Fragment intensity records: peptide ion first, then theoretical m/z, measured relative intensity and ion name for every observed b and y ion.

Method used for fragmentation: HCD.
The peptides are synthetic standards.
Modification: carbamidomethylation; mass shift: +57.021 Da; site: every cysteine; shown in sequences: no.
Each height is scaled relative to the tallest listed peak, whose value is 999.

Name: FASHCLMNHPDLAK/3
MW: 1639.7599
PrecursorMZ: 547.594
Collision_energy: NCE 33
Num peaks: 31
147.113 579 y1
218.150 230 y2
219.113 310 b2
272.160 144 y5++
306.145 52 b3
331.234 299 y3
340.690 91 y6++
397.711 45 y7++
443.204 95 b4
446.261 117 y4
463.232 50 y8++
519.774 41 y9++
543.314 999 y5
549.734 109 b9++
599.789 192 y10++
603.234 99 b5
655.774 483 b11++
668.318 215 y11++
680.373 81 y6
711.834 223 y12++
712.316 182 b12++
716.318 163 b6
747.353 87 y13++
747.834 140 b13++
794.416 128 y7
847.359 97 b7
925.456 131 y8
961.402 308 b8
1038.540 126 y9
1098.461 87 b9
1198.571 223 y10

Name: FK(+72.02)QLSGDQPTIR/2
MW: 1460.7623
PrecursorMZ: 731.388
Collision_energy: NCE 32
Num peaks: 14
175.119 402 y1
288.203 12 y2
348.192 999 b2
367.198 28 b6++
476.250 485 b3
486.303 101 y4
589.334 127 b4
614.362 328 y5
729.389 50 y6
786.410 175 y7
873.442 176 y8
986.527 419 y9
1073.526 11 b9
1114.585 335 y10

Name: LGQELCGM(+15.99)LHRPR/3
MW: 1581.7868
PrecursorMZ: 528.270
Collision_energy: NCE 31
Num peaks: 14
171.113 339 b2
175.119 999 y1
272.172 434 y2
299.171 228 b3
339.712 16 y5++
441.740 255 y7++
565.332 15 y4
642.819 22 y10++
678.416 49 y5
701.329 105 b6
704.845 23 b12++
706.848 8 y11++
735.359 214 y12++
825.451 22 y6

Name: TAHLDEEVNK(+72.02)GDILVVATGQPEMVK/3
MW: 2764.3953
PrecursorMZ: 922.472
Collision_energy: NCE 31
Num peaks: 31
147.113 896 y1
173.092 352 b2
246.181 397 y2
310.151 231 b3
334.156 235 b6++
366.191 171 y6++
423.235 132 b4
538.262 110 b5
603.317 906 y5
605.291 615 b10++
667.305 49 b6
691.315 822 b12++
731.376 112 y6
747.857 276 b13++
788.397 786 y7
796.347 514 b7
853.933 242 b15++
889.445 682 y8
903.468 130 b16++
960.482 999 y9
985.535 114 y18++
989.510 47 b18++
1059.550 727 y10
1158.619 685 y11
1209.575 222 b10
1266.596 52 b11
1271.703 23 y12
1381.623 602 b12
1384.787 100 y13
1494.707 195 b13
1556.835 33 y15

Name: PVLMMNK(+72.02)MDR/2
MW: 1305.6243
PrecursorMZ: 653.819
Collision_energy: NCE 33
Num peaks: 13
175.119 199 y1
197.128 525 b2
290.146 26 y2
310.213 237 b3
421.186 27 y3
441.253 49 b4
621.302 59 y4
735.345 162 y5
866.386 359 y6
997.426 592 y7
1017.493 31 b8
1110.510 999 y8
1209.579 216 y9

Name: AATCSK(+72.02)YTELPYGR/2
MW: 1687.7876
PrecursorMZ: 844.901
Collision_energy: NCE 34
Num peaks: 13
143.081 77 b2
175.119 162 y1
232.140 112 y2
244.129 124 b3
395.204 59 y3
492.257 999 y4
605.341 348 y5
734.383 187 y6
809.383 23 y13++
835.431 502 y7
998.494 756 y8
1198.610 272 y9
1285.642 460 y10

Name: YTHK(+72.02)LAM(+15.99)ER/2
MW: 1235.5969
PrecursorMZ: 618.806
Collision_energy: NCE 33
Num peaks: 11
175.119 212 y1
265.118 59 b2
402.177 175 b3
486.750 999 y7++
522.234 291 y4
537.274 278 y8++
602.293 205 b4
635.318 572 y5
715.377 58 b5
835.434 604 y6
972.493 101 y7

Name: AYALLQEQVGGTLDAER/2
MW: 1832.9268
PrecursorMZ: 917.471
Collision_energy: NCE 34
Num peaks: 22
175.119 295 y1
235.108 564 b2
304.162 34 y2
306.145 995 b3
375.199 369 y3
419.229 347 b4
490.226 137 y4
532.313 104 b5
603.310 52 y5
704.357 41 y6
761.379 182 y7
789.414 59 b7
818.400 999 y8
917.469 429 y9
917.473 429 b8
1016.541 29 b9
1045.527 500 y10
1174.570 646 y11
1302.628 652 y12
1415.713 427 y13
1528.797 56 y14
1599.834 61 y15

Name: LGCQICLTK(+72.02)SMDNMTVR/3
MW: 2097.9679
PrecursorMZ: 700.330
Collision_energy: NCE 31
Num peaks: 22
171.113 65 b2
175.119 999 y1
274.187 160 y2
331.143 204 b3
375.235 139 y3
459.202 201 b4
506.276 141 y4
572.286 110 b5
573.786 12 b9++
577.271 25 y9++
617.302 19 b10++
620.318 81 y5
627.794 65 y10++
735.345 374 y6
740.336 21 b12++
820.894 17 y13++
866.386 361 y7
884.923 92 y14++
953.418 761 y8
1153.534 165 y9
1233.597 19 b10
1254.582 152 y10

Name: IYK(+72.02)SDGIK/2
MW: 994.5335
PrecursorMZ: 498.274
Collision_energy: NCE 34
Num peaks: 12
147.113 481 y1
260.142 63 y5++
260.197 86 y2
277.155 61 b2
317.218 386 y3
360.200 51 y6++
432.245 343 y4
441.732 213 y7++
477.271 55 b3
519.277 676 y5
719.393 999 y6
882.457 743 y7